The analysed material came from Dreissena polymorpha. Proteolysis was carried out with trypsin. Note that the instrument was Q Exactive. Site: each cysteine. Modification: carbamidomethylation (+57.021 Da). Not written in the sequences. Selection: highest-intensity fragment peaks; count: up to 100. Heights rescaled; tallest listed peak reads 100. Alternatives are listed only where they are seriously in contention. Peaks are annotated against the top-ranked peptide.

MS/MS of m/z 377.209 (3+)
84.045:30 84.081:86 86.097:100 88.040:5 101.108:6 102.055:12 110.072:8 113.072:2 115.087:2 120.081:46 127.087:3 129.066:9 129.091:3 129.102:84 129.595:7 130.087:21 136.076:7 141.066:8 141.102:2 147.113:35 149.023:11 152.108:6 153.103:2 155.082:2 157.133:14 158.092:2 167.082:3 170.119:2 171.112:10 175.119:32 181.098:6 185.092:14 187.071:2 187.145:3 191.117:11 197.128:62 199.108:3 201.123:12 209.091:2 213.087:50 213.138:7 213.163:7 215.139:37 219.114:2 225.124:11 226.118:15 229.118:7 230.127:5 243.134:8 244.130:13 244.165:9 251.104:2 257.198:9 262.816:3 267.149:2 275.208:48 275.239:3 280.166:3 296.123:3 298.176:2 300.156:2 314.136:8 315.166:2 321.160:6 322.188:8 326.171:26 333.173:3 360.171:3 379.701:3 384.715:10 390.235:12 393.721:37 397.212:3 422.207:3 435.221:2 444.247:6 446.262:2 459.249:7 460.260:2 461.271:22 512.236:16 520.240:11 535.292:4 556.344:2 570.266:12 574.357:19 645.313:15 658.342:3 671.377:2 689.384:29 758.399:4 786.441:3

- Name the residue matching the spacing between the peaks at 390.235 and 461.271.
  The gap equals 71.036 and corresponds to alanine (A), which has a residue mass of 71.037.

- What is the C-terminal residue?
  Lysine [K].

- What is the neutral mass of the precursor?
  1128.605 Da, where the mass equals 3 times (m/z − 1.00728).

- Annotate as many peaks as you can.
  147.113 → y1+
275.208 → y2+
390.235 → y3+
461.271 → y4+
574.357 → y5+
689.384 → y6+
786.441 → y7+
393.721 → y7++
262.816 → y7+++
444.247 → y8++
243.134 → b2+
129.102 → y1-H2O+
130.087 → y1-NH3+
257.198 → y2-H2O+
129.595 → y2-NH3++
556.344 → y5-H2O+
671.377 → y6-H2O+
384.715 → y7-H2O++
225.124 → b2-H2O+
326.171 → b3-H2O+
102.055 → a1+
215.139 → a2+
296.123 → int TPD-H2O
300.156 → int DLA
314.136 → int TPD
315.166 → int ADK
397.212 → int PDLA
512.236 → int PDLAD
84.045 → immonium E-H2O
84.081 → immonium K-NH3
86.097 → immonium L/I
88.040 → immonium D
101.108 → immonium K

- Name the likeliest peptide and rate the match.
  ELTPDLADKK [99%]